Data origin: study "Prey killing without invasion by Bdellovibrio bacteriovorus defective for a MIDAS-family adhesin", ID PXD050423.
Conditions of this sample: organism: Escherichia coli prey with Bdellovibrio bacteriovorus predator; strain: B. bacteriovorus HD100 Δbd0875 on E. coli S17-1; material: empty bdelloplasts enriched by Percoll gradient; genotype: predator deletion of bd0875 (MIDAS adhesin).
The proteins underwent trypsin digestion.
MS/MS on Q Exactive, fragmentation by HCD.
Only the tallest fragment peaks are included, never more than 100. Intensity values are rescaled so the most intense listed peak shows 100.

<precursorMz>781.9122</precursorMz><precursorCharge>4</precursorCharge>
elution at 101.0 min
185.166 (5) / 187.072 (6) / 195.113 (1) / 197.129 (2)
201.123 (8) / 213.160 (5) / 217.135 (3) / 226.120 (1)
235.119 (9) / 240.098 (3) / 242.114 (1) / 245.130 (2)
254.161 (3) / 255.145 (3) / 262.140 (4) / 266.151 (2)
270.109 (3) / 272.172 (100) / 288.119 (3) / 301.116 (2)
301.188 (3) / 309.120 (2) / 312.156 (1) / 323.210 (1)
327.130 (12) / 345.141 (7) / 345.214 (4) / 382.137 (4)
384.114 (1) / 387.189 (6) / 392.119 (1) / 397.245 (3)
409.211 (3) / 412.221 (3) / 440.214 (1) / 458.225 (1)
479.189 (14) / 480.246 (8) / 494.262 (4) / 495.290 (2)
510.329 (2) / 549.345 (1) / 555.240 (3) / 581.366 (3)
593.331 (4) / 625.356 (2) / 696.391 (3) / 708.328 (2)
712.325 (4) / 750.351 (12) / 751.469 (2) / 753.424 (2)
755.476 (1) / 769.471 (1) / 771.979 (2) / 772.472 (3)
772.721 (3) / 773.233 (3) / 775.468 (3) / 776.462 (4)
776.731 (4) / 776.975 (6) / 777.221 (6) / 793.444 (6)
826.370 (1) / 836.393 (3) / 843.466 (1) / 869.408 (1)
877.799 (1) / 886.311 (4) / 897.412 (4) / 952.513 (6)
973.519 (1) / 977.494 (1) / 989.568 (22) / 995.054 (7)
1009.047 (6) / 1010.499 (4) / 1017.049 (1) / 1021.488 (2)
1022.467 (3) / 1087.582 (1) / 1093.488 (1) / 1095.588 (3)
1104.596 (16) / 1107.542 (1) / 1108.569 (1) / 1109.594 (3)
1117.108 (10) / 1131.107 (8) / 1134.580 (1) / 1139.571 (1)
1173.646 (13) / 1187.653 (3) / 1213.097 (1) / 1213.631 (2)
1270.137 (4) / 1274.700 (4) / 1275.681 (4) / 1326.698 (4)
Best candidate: TVINFDNAIIAAGSRPIELPFIPHEDPR with a sodium ion in place of a proton (+21.982 Da); the site is not settled
How sure: 40%
Neutral mass: 3123.620 Da
Peak annotations: 201.123 is b(2), 254.161 is y(2)-H2O, 255.145 is y(2)-NH3, 272.172 is y(2), 382.137 is int HED, 479.189 is int PHED, 712.325 is b(6), 750.351 is y(6), 826.370 is b(7), 869.408 is a(8), 897.412 is b(8), 1010.499 is b(9), 1107.542 is y(9), 1275.681 is y(23)^2